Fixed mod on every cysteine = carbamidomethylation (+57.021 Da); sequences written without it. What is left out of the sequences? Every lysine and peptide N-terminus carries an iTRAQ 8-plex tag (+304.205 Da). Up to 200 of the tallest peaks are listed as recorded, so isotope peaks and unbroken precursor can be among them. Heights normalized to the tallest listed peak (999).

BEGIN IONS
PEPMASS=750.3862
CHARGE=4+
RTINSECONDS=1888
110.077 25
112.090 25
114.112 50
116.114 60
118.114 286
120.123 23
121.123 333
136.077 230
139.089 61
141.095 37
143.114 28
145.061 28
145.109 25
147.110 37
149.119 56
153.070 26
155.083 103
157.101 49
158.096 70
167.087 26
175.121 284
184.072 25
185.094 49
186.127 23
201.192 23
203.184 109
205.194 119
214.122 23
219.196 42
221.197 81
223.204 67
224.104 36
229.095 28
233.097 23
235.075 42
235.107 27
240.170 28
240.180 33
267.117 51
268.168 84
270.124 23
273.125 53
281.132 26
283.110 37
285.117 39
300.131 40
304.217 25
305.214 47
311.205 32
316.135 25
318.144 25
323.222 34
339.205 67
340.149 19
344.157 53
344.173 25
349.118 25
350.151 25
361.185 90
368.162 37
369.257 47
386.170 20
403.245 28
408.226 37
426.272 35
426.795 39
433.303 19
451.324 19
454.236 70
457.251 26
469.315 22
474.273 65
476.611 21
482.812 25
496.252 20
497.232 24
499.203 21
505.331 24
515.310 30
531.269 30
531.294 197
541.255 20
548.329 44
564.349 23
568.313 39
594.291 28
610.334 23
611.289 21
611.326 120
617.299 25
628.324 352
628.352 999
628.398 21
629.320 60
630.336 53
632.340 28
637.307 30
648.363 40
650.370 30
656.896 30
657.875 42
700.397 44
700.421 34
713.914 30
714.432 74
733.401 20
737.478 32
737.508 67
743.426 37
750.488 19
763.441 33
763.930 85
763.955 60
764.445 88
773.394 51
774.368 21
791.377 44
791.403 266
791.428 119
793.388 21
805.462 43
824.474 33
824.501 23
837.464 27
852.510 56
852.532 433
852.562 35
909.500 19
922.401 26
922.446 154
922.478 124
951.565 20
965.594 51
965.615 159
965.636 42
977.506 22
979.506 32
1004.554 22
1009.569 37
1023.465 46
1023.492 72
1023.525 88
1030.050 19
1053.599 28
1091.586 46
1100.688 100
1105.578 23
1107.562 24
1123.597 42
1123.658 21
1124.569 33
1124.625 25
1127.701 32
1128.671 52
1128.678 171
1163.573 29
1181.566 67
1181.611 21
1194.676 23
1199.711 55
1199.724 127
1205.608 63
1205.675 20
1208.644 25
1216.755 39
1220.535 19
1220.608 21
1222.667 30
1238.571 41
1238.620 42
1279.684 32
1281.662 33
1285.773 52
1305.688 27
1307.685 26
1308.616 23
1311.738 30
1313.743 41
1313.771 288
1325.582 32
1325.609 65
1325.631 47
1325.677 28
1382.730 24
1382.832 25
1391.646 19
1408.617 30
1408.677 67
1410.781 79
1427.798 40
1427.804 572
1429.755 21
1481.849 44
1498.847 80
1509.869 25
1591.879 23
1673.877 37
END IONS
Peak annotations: {"114.112": "reporter ion", "116.114": "reporter ion", "118.114": "reporter ion", "136.077": "Imm-Y", "145.061": "internal SG", "175.121": "y1", "229.095": "internal NN", "233.097": "internal TM", "235.075": "internal M[Oxidation]S", "235.107": "internal YA", "300.131": "internal ANN", "305.214": "intact tag", "318.144": "internal YPG", "339.205": "internal PGIA", "344.157": "y3-NH3", "349.118": "internal M[Oxidation]SGG", "361.185": "y3", "369.257": "b1^2+", "474.273": "y4", "531.294": "y5", "610.334": "y6-H2O", "611.289": "y12-NH3^2+", "611.326": "y6-NH3", "628.352": "y6", "737.508": "b1", "763.955": "b8^2+", "773.394": "y7-H2O", "774.368": "y7-NH3", "791.403": "y7", "837.464": "b9^2+", "852.532": "b2", "909.500": "b11^2+", "922.446": "y8", "965.615": "b3", "979.506": "b13-H2O^2+", "1023.492": "y9", "1030.050": "b14-H2O^2+", "1100.688": "a4", "1128.678": "b4", "1163.573": "y11-H2O", "1181.566": "y11", "1199.724": "b5", "1238.571": "y12", "1285.773": "a6", "1313.771": "b6", "1325.609": "y13", "1410.781": "b7-NH3", "1427.804": "b7", "1509.869": "b8-NH3"}
Match: KDLYANNVM[Oxidation]SGGTTMYPGIADR
ID confidence: 99%
Modifications: oxidation on M9; Formula: C115[13C]14H208N34[15N]2O41S2; Calculated mass: 2997.5150 Da; Error: +0.2 ppm; Matched intensity: 48%; Backbone bonds with an ion: 19 of 21; Species: Felis catus; Precursor neutral mass: 2997.516 Da; Residues the ladder does not order: G12-T13, A20-D21

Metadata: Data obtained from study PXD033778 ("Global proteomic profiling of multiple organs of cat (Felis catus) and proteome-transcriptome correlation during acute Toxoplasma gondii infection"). The sample originates from Felis catus. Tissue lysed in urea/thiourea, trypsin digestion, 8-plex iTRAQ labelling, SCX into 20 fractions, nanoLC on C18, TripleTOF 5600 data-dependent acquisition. The sample: time: 7 days post-infection. Cleavage enzyme: trypsin. Recorded on TripleTOF 5600.